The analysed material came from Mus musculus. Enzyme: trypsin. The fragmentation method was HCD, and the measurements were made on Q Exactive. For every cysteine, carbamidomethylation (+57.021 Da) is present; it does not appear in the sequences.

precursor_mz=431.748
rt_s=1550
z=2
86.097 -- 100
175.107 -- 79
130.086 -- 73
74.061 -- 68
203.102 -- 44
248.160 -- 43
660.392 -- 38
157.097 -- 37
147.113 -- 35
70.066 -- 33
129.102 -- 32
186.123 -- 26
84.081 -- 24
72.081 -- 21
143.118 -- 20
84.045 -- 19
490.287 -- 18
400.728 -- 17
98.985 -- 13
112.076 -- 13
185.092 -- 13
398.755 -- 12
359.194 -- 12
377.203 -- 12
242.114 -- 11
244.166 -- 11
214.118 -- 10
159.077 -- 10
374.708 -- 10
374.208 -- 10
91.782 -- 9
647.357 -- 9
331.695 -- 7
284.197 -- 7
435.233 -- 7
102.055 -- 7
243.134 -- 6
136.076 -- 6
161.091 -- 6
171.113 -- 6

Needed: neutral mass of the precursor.
That works out to 861.481 Da: (m/z − 1.00728) × 2.

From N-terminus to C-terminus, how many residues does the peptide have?
8 residues long.

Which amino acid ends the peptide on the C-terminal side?
Lysine, written K.

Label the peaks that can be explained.
147.113: y1
248.160: y2
377.203: y3
490.287: y4
660.392: y6
203.102: b2
129.102: y1-H2O
130.086: y1-NH3
359.194: y3-H2O
185.092: b2-H2O
242.114: b3-H2O
74.061: a1
175.107: a2
143.118: int GI-CO
159.077: int TG
171.113: int GI
243.134: int IE
284.197: int GII
84.045: immonium E-H2O
84.081: immonium K-NH3
86.097: immonium L/I
102.055: immonium E

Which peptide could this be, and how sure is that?
TTGIIETK (firm)

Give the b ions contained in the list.
b2.

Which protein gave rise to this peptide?
Guanine nucleotide-binding protein G(t) subunit alpha-2 (Gnat2, P50149), residues 181 to 188.